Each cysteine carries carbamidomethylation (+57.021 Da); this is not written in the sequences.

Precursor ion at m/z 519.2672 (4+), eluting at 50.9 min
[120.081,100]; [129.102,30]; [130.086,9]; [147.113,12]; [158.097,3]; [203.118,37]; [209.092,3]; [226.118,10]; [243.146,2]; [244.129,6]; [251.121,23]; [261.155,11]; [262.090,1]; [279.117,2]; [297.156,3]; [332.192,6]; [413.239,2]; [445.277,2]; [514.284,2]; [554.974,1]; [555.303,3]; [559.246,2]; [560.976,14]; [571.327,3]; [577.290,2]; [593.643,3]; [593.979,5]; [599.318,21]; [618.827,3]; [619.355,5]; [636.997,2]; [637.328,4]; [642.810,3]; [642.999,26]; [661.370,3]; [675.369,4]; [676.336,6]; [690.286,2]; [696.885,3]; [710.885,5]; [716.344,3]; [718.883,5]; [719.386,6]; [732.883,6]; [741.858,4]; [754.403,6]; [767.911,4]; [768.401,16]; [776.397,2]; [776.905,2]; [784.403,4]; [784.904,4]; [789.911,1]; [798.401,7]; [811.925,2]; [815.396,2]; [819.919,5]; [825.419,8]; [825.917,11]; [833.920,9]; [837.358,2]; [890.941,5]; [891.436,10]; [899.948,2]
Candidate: FMDERGTPLNRNPTIANK
How sure: 0.99
Formula: C88H144N28O28S | Calculated mass: 2073.0426 Da | Precursor mass error: -1.4 ppm | Explained intensity: 55% | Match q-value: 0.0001 | Taxon: Trichoplusia ni | Neutral mass: 2073.040 Da
Fragment ions: 120.081 F immonium, 129.102 y1-H2O, 130.086 y1-NH3, 147.113 y1, 243.146 y2-H2O, 244.129 y2-NH3, 251.121 a2, 261.155 y2, 279.117 b2, 332.192 y3, 413.239 y11³⁺, 445.277 y4, 514.284 y9²⁺, 560.976 y15³⁺, 599.318 y16³⁺, 619.355 y11²⁺, 642.999 y17³⁺, 661.370 y12-NH3²⁺, 716.344 b12²⁺, 815.396 b14²⁺, 837.358 b7

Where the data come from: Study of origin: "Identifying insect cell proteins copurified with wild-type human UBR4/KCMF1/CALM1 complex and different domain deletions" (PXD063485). Species of origin: Trichoplusia ni. Conditions of this sample: strain: High Five cells; material: purified recombinant human UBR4/KCMF1/CALM1 complex with copurified insect proteins; extract: HisTrap affinity and size-exclusion purification. Protease for the digest: trypsin. Acquired on Orbitrap Exploris 480 with HCD.